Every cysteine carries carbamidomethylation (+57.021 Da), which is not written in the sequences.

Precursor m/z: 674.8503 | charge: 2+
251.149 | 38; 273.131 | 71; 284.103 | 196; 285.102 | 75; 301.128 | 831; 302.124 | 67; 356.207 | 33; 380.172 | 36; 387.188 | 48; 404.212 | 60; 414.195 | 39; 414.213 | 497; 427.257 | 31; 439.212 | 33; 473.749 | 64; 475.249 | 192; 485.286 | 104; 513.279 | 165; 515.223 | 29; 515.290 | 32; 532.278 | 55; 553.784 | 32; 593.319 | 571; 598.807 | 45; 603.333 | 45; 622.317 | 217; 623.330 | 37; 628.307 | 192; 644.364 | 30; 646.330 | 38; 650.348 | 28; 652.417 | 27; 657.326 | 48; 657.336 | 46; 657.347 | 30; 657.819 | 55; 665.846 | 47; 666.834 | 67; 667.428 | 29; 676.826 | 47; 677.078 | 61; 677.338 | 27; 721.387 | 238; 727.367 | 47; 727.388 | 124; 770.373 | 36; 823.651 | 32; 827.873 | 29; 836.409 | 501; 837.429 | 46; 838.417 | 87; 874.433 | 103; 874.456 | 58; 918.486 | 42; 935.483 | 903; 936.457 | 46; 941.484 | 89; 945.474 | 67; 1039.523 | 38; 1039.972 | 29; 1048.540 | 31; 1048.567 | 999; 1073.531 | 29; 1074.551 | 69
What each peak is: 404.212 y3 +QEK | 475.249 y4 +A | 622.317 y5 +F | 721.387 y6 +V | 836.409 y7 +D | 935.483 y8 +V | 1048.567 y9 +I | 593.319 y10++ +H | 301.128 b2 +YH | 414.213 b3 +I | 513.279 b4 +V | 628.307 b5 +D | 727.388 b6 +V | 874.456 b7 +F | 945.474 b8 +A | 1073.531 b9 +Q | 387.188 y3-NH3 | 273.131 a2 | 485.286 a4 | 665.846 p-H2O++ | 251.149 int HI | 427.257 int IVDV
Proposed sequence: YHIVDVFAQEK
How sure: very high
Calculated monoisotopic mass: 1347.6823 Da
Cleavages seen: 9 of 10
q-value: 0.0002
Taxon: Candidatus Lokiarchaeum
Neutral mass: 1347.686 Da
Order not shown by the fragments: E10-K11

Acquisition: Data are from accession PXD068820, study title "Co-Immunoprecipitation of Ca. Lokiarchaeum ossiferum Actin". Sample source (organism): Candidatus Lokiarchaeum ossiferum. Mild formaldehyde crosslinking, detergent lysis, anti-Lokiactin or IgG magnetic-bead IP; on-bead LysC/trypsin digestion, C18 StageTips; nanoLC (Aurora C18, 60 min gradient) on timsTOF HT in DDA-PASEF mode; FragPipe label-free quantification. The sample: material: formaldehyde-crosslinked cell lysate; treatment: IgG beads (control); extract: immunoprecipitation, on-bead digest. Proteolysis was carried out with trypsin. Instrument used: timsTOF HT.